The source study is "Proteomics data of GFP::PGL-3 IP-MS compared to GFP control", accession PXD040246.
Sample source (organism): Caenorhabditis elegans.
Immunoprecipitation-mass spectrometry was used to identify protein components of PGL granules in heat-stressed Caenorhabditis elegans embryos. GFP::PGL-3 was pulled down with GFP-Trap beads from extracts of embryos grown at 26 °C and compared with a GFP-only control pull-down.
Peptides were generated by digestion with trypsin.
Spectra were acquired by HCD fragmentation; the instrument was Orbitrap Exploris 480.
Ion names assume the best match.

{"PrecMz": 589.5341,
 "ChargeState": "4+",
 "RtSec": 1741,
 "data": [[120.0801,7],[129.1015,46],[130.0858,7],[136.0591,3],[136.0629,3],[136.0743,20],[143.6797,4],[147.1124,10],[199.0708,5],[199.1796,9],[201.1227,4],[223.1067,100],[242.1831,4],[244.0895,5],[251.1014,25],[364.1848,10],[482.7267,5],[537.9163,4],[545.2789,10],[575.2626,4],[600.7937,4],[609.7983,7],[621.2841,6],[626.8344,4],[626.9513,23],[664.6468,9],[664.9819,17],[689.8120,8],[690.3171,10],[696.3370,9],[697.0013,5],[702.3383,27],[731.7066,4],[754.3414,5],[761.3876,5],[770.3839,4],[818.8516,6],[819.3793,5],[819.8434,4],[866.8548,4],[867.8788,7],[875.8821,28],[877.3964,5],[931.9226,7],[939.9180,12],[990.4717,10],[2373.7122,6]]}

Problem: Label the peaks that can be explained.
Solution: 147.1124: y1+ +K; 990.4717: y8+; 545.2789: y9++ +V; 609.7983: y10++ +E; 689.8120: y11++ +C[Carbamidomethyl]; 754.3414: y12++ +E; 818.8516: y13++ +E; 875.8821: y14++ +N; 939.9180: y15++ +K; 626.9513: y15+++; 664.6468: y16+++ +L; 702.3383: y17+++ +L; 251.1014: b2+ +SY; 364.1848: b3+ +L; 664.9819: b16+++; 129.1015: y1-H2O+; 130.0858: y1-NH3+; 600.7937: y10-H2O++; 931.9226: b15-NH3++; 223.1067: a2+; 201.1227: IS internal; 242.1831: LK internal; 244.0895: NE internal; 136.0743: imm. Y; 690.3171: y11++ 13C

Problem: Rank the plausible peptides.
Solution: {"SYLLKNEEC[Carbamidomethyl]EVENDRISEK": "almost certain, 99%"}